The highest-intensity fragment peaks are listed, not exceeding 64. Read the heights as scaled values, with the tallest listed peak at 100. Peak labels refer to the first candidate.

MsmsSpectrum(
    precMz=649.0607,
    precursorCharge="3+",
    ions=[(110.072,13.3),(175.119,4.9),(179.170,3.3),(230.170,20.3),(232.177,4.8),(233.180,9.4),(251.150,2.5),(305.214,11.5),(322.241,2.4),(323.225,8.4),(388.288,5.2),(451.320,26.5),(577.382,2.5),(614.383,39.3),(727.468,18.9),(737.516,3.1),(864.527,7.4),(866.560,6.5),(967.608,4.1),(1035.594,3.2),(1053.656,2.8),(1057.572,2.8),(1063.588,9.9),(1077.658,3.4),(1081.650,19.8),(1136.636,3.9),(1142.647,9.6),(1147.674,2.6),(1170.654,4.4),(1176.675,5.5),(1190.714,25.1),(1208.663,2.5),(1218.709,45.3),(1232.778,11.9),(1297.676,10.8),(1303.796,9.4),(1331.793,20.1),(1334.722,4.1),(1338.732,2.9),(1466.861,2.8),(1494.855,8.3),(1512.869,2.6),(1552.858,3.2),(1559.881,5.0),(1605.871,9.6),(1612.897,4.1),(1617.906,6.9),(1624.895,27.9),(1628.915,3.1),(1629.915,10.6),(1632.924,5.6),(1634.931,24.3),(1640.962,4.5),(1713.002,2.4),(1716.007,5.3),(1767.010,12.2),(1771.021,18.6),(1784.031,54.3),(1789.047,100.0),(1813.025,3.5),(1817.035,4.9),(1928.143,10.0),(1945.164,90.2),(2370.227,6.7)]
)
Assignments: 110.072 Imm-H, 305.214 tag ion, 451.320 y(1), 614.383 y(2), 727.468 y(3), 737.516 b(1), 864.527 y(4), 866.560 b(2), 967.608 b(3), 1053.656 a(4), 1081.650 b(4), 1190.714 a(5), 1208.663 y(7), 1218.709 b(5), 1303.796 a(6), 1331.793 b(6), 1466.861 a(7), 1494.855 b(7), 1945.164 p
Match: [+304.2071]-K[+304.2071]ETNHLYK[+304.2071] (99%)
Formula: C70[13C]21H148N16[15N]6O23
Bond coverage: 7 of 7
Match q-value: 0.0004
Protein match: LOW QUALITY PROTEIN: protein NipSnap homolog 1 (NIPSNAP1, A0A9F3QUH8)
Protein positions: 28-35
Taxon: Python bivittatus
Neutral mass: 1944.160 Da
Order not shown by the fragments: none

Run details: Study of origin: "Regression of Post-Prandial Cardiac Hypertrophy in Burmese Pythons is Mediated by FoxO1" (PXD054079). Sample source (organism): Python bivittatus. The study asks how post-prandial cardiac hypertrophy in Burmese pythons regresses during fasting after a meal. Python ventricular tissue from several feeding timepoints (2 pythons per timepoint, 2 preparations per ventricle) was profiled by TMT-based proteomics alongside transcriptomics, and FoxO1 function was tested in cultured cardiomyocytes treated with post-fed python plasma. Conditions of this sample: material: heart ventricle tissue; mixed: pooled feeding timepoints (TMT multiplex). Digestion of the proteins employed trypsin. Spectrometer: Q Exactive HF-X. These are deconvoluted peaks, so an ion of higher charge, the precursor included, can appear at its 1+ m/z.